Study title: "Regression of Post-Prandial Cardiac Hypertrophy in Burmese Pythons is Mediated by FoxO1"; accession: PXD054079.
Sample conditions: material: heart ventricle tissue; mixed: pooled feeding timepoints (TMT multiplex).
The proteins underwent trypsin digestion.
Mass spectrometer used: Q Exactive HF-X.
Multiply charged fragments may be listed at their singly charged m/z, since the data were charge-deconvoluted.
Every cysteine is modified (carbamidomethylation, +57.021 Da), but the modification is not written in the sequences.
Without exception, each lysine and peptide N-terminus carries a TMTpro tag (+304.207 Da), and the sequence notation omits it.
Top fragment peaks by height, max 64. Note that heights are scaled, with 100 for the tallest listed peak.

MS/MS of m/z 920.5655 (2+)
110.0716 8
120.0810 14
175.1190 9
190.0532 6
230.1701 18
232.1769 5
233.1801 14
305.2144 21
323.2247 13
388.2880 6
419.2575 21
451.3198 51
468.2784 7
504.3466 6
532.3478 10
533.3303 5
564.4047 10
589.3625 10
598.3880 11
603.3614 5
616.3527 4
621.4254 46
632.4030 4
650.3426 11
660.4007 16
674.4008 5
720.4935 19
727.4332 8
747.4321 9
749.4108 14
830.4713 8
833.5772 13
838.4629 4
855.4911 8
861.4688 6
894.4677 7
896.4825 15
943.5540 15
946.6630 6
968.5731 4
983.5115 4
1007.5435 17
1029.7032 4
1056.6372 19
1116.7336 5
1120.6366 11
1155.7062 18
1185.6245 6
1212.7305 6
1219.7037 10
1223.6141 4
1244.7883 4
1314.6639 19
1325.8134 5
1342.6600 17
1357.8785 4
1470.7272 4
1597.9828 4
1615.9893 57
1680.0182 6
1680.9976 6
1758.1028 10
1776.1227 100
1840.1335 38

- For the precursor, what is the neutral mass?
  (m/z − 1.00728) × 2 = 1839.116 Da.

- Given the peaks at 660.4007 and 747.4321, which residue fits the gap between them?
  Peak-to-peak difference 87.0314; matches serine (S), residue mass 87.0320.

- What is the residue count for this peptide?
  12 residues in total.

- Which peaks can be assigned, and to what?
  451.3198: y1 +K
564.4047: y2 +L
621.4254: y3 +G
720.4935: y4 +V
833.5772: y5 +L
946.6630: y6 +L
419.2575: b1 +N
589.3625: b3 +LG
660.4007: b4 +A
747.4321: b5 +S
894.4677: b6 +M[Oxidation]
1007.5435: b7 +L
1120.6366: b8 +L
1219.7037: b9 +V
1029.7032: y7-CH4SO
1116.7336: y8-CH4SO
1244.7883: y10-CH4SO
1357.8785: y11-CH4SO
830.4713: b6-CH4SO
943.5540: b7-CH4SO
1056.6372: b8-CH4SO
1155.7062: b9-CH4SO
1212.7305: b10-CH4SO
1325.8134: b11-CH4SO
504.3466: a2
632.4030: a4
1840.1335: precursor
305.2144: intact tag

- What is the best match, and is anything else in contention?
  NLGASM[Oxidation]LLVGLK
Estimated probability: 0.99
Alternatives: none found

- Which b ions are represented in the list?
  b1, b3, b4, b5, b6, b7, b8 and b9.

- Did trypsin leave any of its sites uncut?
  Zero.

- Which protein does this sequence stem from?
  Small ribosomal subunit protein mS27 (MRPS27, A0A9F2KVJ3), residues 202 to 213.